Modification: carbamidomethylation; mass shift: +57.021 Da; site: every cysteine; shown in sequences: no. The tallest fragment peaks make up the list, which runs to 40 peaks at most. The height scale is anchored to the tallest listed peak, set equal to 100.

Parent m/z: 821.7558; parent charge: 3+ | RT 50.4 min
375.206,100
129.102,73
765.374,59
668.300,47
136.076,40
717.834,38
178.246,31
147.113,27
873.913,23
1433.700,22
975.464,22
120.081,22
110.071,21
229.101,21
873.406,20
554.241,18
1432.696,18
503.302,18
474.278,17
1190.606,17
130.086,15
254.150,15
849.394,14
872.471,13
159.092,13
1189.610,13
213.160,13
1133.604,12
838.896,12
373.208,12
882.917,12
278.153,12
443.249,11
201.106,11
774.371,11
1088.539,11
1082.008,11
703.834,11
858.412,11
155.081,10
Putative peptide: KYSTMTHEELDVLESILVPMK
Probability correct: 99%
Mods: none | Bonds covered: 10 of 20 | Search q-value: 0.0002 | Neutral mass: 2462.246 Da | Stretches of unproven order: K1-H7, L10-D11, S15-L17
Annotation: 110.071 (imm(H)) | 129.102 (y1-H2O) | 130.086 (y1-NH3) | 136.076 (imm(Y)) | 147.113 (y1) | 201.106 (int. PM-CO) | 213.160 (int. VL) | 229.101 (int. PM) | 278.153 (y2) | 375.206 (y3) | 443.249 (int. LESI) | 474.278 (y4) | 554.241 (b9^2+) | 668.300 (b11^2+) | 717.834 (b12^2+) | 765.374 (b13-H2O^2+) | 774.371 (b13^2+) | 838.896 (b14^2+) | 849.394 (b7) | 873.406 (b15-H2O^2+) | 873.913 (b15-H2O^2+ 13C)

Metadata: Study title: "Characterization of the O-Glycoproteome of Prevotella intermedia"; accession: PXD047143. Species: Prevotella intermedia ATCC 25611 = DSM 20706. The sample was digested using trypsin. These spectra were measured on Orbitrap Fusion Lumos.